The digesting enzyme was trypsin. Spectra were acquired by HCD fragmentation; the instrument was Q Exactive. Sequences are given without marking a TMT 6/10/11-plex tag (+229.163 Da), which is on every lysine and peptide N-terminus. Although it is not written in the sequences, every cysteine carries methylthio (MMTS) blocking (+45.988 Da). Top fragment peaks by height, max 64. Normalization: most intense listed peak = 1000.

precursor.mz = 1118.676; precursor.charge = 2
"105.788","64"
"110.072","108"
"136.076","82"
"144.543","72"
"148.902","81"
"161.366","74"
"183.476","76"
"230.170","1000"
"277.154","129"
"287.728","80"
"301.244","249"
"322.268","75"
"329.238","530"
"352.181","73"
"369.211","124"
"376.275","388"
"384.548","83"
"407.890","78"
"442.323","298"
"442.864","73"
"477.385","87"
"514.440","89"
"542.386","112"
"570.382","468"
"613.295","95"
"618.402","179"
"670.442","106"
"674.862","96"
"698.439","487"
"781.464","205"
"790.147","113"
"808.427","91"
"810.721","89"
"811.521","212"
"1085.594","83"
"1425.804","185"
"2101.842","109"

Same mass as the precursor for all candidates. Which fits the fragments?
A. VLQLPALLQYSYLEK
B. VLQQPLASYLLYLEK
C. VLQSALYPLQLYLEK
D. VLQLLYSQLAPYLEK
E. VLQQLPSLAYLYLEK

VLQQLPSLAYLYLEK, choice E.

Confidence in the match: 99%
Matched peaks: immonium Y at 136.08; tag ion at 230.17; internal YL at 277.15; a1 at 301.24; b1 at 329.24; internal PSLA at 369.21; y1 at 376.28; b2 at 442.32; a3 at 542.39; b3 at 570.38; y3 at 618.40; a4 at 670.44; b4 at 698.44; y4 at 781.46; b5 at 811.52; y10 at 1425.80